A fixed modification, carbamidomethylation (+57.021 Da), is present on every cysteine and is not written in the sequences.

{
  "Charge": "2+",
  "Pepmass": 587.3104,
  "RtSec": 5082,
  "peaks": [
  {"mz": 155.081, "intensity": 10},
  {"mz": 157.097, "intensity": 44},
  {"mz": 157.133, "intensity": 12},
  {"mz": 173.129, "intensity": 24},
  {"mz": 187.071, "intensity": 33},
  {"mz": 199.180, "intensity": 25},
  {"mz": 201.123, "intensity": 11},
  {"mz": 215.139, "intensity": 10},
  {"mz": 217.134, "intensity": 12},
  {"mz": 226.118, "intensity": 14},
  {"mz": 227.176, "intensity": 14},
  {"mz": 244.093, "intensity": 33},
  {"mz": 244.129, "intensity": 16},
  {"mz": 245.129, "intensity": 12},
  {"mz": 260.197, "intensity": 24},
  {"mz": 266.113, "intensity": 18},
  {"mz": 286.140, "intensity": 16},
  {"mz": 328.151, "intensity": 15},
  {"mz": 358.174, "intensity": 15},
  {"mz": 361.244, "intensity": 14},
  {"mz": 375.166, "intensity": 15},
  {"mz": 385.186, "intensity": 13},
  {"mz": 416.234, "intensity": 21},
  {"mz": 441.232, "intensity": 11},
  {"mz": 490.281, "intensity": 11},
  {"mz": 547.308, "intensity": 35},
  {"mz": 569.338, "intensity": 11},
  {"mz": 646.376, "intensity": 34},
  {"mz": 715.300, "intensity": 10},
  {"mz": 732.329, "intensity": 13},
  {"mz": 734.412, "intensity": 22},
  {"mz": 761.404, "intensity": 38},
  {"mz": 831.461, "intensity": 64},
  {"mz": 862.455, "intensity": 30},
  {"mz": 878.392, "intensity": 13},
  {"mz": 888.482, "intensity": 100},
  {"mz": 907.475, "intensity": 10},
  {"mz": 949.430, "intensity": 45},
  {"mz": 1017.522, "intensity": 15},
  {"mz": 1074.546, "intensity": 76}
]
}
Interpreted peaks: y2 +LK at 260.20, y6 at 734.41, y7 +P at 831.46, y7(2+) at 416.23, y8 +G at 888.48, y9 +E at 1017.52, y10 +G at 1074.55, b2 +VG at 157.10, b3 +E at 286.14, GP internal at 155.08, GE internal at 187.07, PF-28 internal at 217.13, GEG internal at 244.09, PF internal at 245.13, PTE internal at 328.15, PTEL internal at 441.23
Rank 1: VGEGPFPTELK (confidence 99%)
Modified residues: none
Calculated mass: 1172.6077 Da
Intensity explained: 53%
Bond coverage: 6 of 10
Precursor neutral mass: 1172.606 Da
Residues whose order the peaks leave open: F6-E9, L10-K11
Another precursor seems to contribute: DKNPYNYTDVGETLK/3 at m/z 586.28, with b2 at 244.13, b3 at 358.17, y3 at 361.24, y5 at 547.31, y6 at 646.38, b6 at 732.33, y7 at 761.40, y8 at 862.46

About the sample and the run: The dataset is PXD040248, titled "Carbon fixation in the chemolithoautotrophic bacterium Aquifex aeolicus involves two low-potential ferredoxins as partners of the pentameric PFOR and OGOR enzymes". The sample comes from Aquifex aeolicus. Experimental condition: strain: VF5; material: cells; medium: SME mineral medium with thiosulfate under H2/CO2; time: late exponential phase; extract: total protein extract (5% SDS), S-Trap digestion. Proteins were proteolysed with trypsin. Acquisition: HCD on Q Exactive.